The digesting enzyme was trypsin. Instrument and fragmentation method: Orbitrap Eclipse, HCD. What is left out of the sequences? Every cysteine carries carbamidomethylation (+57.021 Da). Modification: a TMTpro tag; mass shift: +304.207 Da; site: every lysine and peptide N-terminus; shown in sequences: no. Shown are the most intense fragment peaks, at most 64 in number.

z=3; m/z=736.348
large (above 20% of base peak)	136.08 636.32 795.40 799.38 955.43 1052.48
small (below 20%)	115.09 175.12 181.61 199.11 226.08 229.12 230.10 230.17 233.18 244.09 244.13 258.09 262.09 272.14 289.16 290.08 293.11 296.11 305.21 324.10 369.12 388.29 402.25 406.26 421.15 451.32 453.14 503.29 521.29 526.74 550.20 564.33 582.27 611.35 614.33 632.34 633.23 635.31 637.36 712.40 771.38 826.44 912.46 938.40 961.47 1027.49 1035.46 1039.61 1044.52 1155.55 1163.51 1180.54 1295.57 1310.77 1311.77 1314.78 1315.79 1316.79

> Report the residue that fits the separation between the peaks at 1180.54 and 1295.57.
It works out to 115.03, which fits aspartate (D) (residue mass 115.03).

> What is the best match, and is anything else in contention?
{"TDDYLDQPCYETINR": 0.99}

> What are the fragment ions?
136.08  imm(Y)
175.12  y1
229.12  int(LD)
230.10  int(PC-28)
244.09  int(DQ)
258.09  int(PC)
272.14  y2-17
289.16  y2
293.11  int(YE)
296.11  int(CY-28)
305.21  whole tag
324.10  int(CY)
402.25  y3
406.26  b1
421.15  int(PCY)
453.14  int(CYE)
503.29  y4
521.29  b2
526.74  y8^2+
550.20  int(PCYE)
614.33  y5-18
632.34  y5
636.32  b3
771.38  a4
795.40  y6
799.38  b4
912.46  b5
938.40  y7-17
955.43  y7
1027.49  b6
1035.46  y8-17
1052.48  y8
1155.55  b7
1163.51  y9-17
1180.54  y9
1295.57  y10

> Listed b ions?
b1, b2, b3, b4, b5, b6 and b7.

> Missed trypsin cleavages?
Missed sites: 0.

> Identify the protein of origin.
Rab GDP dissociation inhibitor beta (GDI2, P50395), residues 194 to 208.

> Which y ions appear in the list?
y1, y2, y3, y4, y5, y6, y7, y8, y9 and y10.